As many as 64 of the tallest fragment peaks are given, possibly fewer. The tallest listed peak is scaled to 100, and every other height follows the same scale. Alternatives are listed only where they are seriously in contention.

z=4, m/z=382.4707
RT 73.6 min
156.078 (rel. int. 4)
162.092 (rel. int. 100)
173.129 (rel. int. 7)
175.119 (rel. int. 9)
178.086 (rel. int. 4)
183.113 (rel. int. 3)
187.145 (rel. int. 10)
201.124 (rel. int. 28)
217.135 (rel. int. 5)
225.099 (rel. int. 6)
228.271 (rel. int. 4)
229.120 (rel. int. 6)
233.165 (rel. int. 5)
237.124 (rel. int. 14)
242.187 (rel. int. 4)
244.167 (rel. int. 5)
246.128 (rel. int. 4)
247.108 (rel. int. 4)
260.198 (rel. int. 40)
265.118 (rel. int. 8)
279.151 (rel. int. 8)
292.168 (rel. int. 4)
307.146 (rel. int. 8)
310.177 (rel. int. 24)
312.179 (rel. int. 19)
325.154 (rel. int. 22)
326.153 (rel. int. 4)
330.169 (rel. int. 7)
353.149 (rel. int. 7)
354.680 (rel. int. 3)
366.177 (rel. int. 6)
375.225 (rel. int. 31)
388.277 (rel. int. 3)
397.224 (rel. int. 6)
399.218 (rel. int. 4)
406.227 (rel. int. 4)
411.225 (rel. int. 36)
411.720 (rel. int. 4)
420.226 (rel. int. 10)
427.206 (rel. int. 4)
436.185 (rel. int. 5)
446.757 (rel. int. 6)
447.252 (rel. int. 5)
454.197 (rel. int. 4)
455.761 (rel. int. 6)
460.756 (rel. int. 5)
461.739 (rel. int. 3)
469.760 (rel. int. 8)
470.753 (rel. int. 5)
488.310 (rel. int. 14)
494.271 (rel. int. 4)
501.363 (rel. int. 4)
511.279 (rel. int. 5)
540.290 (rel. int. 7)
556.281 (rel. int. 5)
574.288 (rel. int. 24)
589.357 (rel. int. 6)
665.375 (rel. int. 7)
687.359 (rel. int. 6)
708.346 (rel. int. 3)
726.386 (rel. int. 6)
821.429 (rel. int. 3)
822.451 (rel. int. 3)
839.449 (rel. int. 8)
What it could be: {"LN[+0.9840]HKPFTVTIDIK": "95%"}
Mods: deamidation on N2
Chemical formula: C71H115N17O20
Explained intensity: 35%
Cleavages seen: 8 of 12
Observed mass: 1525.854 Da
Order taken from the database: L1-N2, P5-T7, I12-K13
Explained peaks: a2 = 201.124; b2 = 229.120; y2-18 = 242.187; y2 = 260.198; int. TID = 330.169; b3 = 366.177; y3 = 375.225; b7-18(2+) = 411.225; b7(2+) = 420.226; b8-18(2+) = 460.756; b8(2+) = 469.760; y4 = 488.310; b4 = 494.271; b9-18(2+) = 511.279; y5 = 589.357; b7-18 = 821.429; b7 = 839.449

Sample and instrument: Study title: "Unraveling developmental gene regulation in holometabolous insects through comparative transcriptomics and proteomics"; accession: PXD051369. Source organism: Bombyx mori. Sample conditions: material: whole animal; time: pupa, day 3 post-pupation; stage: pupa. Proteolysis: trypsin. The instrument in this experiment was Orbitrap Exploris 480; ions were fragmented by HCD.